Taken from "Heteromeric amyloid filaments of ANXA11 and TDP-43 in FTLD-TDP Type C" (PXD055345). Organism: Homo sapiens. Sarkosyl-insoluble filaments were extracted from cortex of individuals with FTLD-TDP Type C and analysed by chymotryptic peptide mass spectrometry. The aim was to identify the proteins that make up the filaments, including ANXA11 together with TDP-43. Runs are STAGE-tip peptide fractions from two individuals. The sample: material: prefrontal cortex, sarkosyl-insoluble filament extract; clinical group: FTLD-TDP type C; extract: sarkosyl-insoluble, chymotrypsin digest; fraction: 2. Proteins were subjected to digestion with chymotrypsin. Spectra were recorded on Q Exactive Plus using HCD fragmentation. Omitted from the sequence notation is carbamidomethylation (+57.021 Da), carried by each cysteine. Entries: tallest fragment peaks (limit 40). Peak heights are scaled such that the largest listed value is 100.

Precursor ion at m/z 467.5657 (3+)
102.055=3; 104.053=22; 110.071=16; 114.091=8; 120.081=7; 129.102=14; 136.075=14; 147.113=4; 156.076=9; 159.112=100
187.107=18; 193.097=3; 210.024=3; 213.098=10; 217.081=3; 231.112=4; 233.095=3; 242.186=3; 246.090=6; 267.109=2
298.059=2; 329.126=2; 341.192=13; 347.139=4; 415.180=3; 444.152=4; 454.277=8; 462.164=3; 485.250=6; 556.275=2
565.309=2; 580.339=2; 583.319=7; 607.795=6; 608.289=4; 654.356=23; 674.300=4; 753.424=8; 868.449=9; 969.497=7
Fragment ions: 156.08 y1, 213.10 y2, 341.19 y3, 454.28 y4, 583.32 y5, 654.36 y6, 753.42 y7, 868.45 y8, 969.50 y9, 485.25 y9(2+), 607.80 y12(2+), 187.11 b2, 565.31 y5-H2O, 159.11 a2, 217.08 TD internal, 233.10 MT internal, 242.19 IK internal, 246.09 GGM internal, 347.14 GGMT internal, 415.18 DVAE internal, 102.06 imm(E), 104.05 imm(M), 110.07 imm(H)
Proposed peptide: SVGGMTDVAEIKGH (confident)
Calculated mass: 1399.6766 Da | Matched intensity: 78% | Bond coverage: 10 of 13 | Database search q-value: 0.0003 | Taxon: Homo sapiens | Measured neutral mass: 1399.675 Da | Peptide ends: one end was not made by the enzyme | Residues the ladder does not order: S1-V2, G3-M5